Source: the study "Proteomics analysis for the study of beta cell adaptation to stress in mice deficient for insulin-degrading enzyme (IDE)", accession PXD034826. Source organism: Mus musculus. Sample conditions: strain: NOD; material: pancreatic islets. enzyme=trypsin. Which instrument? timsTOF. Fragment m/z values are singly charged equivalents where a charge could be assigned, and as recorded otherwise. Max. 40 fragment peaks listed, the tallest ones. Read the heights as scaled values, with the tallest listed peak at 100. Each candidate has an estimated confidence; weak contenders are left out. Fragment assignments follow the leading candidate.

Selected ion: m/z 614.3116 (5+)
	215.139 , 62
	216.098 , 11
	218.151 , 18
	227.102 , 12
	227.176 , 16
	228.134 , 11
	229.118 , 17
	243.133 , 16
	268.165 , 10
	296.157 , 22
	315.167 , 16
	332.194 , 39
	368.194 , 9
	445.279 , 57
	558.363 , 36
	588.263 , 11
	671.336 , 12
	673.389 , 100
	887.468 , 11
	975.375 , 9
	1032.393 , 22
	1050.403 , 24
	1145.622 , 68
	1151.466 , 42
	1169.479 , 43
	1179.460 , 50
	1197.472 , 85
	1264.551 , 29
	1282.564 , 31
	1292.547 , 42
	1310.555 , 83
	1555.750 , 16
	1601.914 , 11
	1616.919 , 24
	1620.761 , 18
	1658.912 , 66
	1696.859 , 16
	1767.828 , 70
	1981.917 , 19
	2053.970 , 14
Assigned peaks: y2 = 218.151, y3 = 332.194, y4 = 445.279, y5 = 558.363, y6 = 673.389, y10 = 1145.622, y15 = 1601.914, y16 = 1658.912, b2 = 243.133, b10 = 1050.403, b11 = 1197.472, b12 = 1310.555, y3-NH3 = 315.167, b3-H2O = 296.157, b9-H2O = 975.375, b10-H2O = 1032.393, b11-H2O = 1179.460, b12-H2O = 1292.547, a2 = 215.139, a11 = 1169.479, a12 = 1282.564, internal SQ = 216.098, internal PE = 227.102, internal II = 227.176, internal IN = 228.134, internal DI = 229.118, internal PEFVD = 588.263
Best hit: ELASQPDVDGFLVGGASLKPEFVDIINAK with a calcium ion in place of two protons (+37.947 Da); the site is not settled, 0.40
Neutral mass: 3066.522 Da